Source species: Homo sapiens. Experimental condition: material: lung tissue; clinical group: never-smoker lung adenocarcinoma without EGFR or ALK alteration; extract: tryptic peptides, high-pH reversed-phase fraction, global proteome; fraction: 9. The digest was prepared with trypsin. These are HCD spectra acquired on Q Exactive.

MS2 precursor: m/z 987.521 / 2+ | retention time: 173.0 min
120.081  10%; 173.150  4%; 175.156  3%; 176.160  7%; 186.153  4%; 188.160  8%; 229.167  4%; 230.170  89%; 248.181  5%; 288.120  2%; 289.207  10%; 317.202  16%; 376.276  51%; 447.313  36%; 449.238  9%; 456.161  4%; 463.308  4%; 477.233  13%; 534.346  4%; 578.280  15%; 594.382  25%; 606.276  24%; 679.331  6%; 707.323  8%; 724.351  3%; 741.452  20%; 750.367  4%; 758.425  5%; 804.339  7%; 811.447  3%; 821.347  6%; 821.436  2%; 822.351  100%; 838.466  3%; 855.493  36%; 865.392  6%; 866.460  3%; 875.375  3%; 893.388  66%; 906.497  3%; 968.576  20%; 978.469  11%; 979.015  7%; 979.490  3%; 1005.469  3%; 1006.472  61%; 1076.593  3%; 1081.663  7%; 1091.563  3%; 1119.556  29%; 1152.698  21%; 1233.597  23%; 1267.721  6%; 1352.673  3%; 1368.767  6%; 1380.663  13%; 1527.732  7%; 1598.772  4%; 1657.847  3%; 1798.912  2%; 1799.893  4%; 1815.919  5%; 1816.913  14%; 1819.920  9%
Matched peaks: 120.081 = immonium F | 230.170 = cleaved tag | 288.120 = int(TDA) | 289.207 = a1 | 317.202 = b1 | 376.276 = y1 | 447.313 = y2 | 449.238 = a2 | 477.233 = b2 | 578.280 = a3 | 594.382 = y3 | 606.276 = b3 | 679.331 = a4 | 707.323 = b4 | 741.452 = y4 | 804.339 = b5-H2O | 822.351 = b5 | 838.466 = y5-NH3 | 855.493 = y5 | 865.392 = a6 | 875.375 = b6-H2O | 893.388 = b6 | 968.576 = y6 | 979.015 = p-NH3²⁺ | 1006.472 = b7 | 1081.663 = y7 | 1091.563 = a8 | 1119.556 = b8 | 1152.698 = y8 | 1233.597 = b9 | 1267.721 = y9 | 1352.673 = a10 | 1368.767 = y10 | 1380.663 = b10 | 1527.732 = b11 | 1598.772 = b12 | 1657.847 = y12
Assignment: [TMT6plex]-SC[Carbamidomethyl]ETDALINFFAK[TMT6plex] (prob. 0.99)
Calculated mass: 1973.0334 Da
Matched intensity: 85%
Protein: Protein transport protein Sec24D (SEC24D, O94855)
Position in protein: 779-791
Residues the ladder does not order: none